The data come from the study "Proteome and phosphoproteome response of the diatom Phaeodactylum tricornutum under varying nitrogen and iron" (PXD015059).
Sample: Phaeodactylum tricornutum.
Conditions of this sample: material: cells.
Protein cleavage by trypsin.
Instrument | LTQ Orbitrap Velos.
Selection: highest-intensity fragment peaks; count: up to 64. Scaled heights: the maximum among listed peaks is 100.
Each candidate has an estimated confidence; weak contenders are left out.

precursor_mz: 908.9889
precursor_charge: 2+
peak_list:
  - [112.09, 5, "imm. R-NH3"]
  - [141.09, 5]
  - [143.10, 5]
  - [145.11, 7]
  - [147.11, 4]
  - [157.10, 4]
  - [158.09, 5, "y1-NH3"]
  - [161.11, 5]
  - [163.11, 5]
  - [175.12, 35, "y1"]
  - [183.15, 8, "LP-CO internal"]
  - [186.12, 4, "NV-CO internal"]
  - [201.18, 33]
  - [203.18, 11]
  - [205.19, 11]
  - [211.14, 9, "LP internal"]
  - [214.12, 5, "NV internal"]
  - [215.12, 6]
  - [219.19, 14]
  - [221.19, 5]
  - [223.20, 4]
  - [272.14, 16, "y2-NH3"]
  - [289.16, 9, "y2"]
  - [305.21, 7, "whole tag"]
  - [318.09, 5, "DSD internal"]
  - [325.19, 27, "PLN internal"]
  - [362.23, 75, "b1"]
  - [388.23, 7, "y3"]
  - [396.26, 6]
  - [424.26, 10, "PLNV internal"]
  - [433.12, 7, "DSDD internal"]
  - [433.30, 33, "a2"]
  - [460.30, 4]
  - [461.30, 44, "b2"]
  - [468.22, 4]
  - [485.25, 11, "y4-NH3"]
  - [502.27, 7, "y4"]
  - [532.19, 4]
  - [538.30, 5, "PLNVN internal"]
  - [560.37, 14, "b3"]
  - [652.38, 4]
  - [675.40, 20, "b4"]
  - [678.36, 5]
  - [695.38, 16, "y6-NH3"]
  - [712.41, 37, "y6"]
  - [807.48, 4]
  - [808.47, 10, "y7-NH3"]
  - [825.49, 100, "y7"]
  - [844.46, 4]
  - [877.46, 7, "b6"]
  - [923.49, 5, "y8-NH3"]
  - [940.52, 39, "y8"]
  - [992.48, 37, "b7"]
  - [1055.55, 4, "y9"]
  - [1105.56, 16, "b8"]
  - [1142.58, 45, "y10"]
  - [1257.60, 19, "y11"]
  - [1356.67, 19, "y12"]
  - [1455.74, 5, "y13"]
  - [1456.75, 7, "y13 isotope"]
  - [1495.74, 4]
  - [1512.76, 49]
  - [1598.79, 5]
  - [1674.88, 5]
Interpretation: [iTRAQ8plex]-GVVDSDDLPLNVNR - 99%
Matched intensity: 77%
Backbone bonds with an ion: 12 of 13
Source protein: Heat shock protein 90 (PTTT1_LOCUS36965, A0A8J9SS28)
Residues: 382-395
Protein's organism: Phaeodactylum tricornutum
Neutral mass: 1815.963 Da
Order not shown by the fragments: P9-L10